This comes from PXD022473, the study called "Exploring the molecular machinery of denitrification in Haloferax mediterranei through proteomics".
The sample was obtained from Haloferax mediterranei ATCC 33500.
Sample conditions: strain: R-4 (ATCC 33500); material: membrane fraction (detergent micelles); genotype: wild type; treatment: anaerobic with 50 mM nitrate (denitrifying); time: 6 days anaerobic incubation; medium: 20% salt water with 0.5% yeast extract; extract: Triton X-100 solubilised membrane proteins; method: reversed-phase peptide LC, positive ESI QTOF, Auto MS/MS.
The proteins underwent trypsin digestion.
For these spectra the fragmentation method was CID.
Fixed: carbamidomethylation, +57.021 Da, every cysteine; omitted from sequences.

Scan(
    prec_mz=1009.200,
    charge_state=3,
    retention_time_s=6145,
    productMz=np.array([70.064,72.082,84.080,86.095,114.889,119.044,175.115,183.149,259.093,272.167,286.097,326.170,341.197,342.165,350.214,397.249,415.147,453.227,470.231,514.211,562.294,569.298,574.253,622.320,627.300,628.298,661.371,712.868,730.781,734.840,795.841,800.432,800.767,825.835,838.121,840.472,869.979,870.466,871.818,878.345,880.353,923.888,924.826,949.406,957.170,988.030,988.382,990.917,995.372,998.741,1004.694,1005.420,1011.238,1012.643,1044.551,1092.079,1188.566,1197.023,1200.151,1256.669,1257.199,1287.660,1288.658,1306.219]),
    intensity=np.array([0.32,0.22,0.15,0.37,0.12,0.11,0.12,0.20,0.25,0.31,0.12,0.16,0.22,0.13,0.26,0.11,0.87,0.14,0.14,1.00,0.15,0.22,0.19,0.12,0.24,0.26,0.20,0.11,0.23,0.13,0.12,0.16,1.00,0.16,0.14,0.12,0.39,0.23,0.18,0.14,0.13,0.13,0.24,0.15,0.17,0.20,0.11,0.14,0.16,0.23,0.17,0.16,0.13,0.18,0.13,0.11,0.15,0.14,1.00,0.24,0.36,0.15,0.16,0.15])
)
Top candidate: (+27.99)-GAEEVIPVDIHVPGCPPRPEALIYGIAK (very low, 35%)
Labelled peaks: y16^2 = 869.979; y18^2 = 988.030; y22^2 = 1200.151; y23^2 = 1256.669; y24^2 = 1306.219; b4 = 415.147; b5 = 514.211; b6 = 627.300; b11 = 1188.566; b12 = 1287.660; PVDIH internal = 562.294; PVDIHV internal = 661.371; Imm-P = 70.064; Imm-V = 72.082; Imm-K-NH3 = 84.080; Imm-L/I = 86.095; b12 M+1 = 1288.658